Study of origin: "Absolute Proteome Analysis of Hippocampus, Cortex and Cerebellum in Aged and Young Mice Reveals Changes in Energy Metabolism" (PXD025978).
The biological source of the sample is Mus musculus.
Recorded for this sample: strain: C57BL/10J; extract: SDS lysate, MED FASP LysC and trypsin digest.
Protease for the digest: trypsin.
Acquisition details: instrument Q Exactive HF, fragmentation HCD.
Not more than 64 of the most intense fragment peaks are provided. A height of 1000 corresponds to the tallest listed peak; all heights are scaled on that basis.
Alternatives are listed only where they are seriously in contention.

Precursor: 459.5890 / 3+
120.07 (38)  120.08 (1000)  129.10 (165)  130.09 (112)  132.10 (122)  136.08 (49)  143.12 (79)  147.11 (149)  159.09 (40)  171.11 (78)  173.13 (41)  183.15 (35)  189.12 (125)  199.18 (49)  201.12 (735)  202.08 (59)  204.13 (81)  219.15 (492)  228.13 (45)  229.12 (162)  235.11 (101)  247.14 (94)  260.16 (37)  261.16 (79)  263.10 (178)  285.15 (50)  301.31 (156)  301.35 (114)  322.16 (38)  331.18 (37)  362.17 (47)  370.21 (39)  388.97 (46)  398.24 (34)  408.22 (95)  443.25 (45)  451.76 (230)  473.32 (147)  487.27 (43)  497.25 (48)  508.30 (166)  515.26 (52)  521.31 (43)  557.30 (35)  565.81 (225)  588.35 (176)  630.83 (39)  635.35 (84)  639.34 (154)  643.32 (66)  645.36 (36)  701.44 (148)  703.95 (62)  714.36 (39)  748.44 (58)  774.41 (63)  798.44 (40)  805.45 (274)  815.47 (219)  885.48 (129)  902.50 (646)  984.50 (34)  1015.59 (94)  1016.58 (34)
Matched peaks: imm F at 120.08, y1-H2O at 129.10, y1-NH3 at 130.09, LG-CO internal at 143.12, y1 at 147.11, LG internal at 171.11, IS-CO internal at 173.13, IS internal at 201.12, SN internal at 202.08, y2 at 204.13, a2 at 219.15, NL internal at 228.13, DI internal at 229.12, FD-CO internal at 235.11, b2 at 247.14, FD internal at 263.10, b3 at 362.17, y8-NH3++ at 443.25, y8++ at 451.76, y4 at 473.32, y9++ at 508.30, y10-NH3++ at 557.30, y10++ at 565.81, y5 at 588.35, y11-NH3++ at 630.83, y11++ at 639.34, y6 at 701.44, y7-NH3 at 798.44, y7 at 815.47, y8-NH3 at 885.48, y8 at 902.50, y9 at 1015.59
Best match: VFDISNLDRLGK - very high, 99%
Share of listed intensity explained: 74%
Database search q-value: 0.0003
Protein match: Creatine kinase U-type, mitochondrial (Ckmt1, P30275)
Residues: 367-378
Protein's organism: Mus musculus
Observed mass: 1375.745 Da